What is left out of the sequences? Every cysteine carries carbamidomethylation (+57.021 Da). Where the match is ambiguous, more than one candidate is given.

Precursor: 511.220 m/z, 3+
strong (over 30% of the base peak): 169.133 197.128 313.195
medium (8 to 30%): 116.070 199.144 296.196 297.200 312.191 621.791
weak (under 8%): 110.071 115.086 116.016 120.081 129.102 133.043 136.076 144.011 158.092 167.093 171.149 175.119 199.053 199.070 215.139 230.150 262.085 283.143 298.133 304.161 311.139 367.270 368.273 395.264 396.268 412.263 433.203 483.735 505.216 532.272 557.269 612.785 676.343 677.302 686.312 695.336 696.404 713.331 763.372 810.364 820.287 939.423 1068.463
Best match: CEEFRDYVEER
Match confidence: near certain, 99%
Molecular formula: C64H94N18O24S; Theoretical neutral mass: 1530.6409 Da; Bond coverage: 10 of 10; Observed mass: 1530.638 Da; Specificity: one end was not made by the enzyme; Order taken from the database: none
Peak identities: imm(F) = 120.081 | a1 = 133.043 | imm(Y) = 136.076 | y1-NH3 = 158.092 | y1 = 175.119 | a2 = 262.085 | y2 = 304.161 | y3 = 433.203 | y7++ = 483.735 | precursor-H2O+++ = 505.216 | y4 = 532.272 | y8++ = 557.269 | y9-H2O++ = 612.785 | y9++ = 621.791 | y10-H2O++ = 677.302 | y10++ = 686.312 | y5 = 695.336 | y6 = 810.364 | b6-NH3 = 820.287

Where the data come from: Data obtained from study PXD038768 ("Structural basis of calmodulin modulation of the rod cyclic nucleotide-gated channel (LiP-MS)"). Sample organism: Bos taurus. Sample details: material: rod outer segment membranes. Enzyme used for proteolysis: trypsin. The measurements used Orbitrap Exploris 480 as the mass spectrometer and HCD for fragmentation.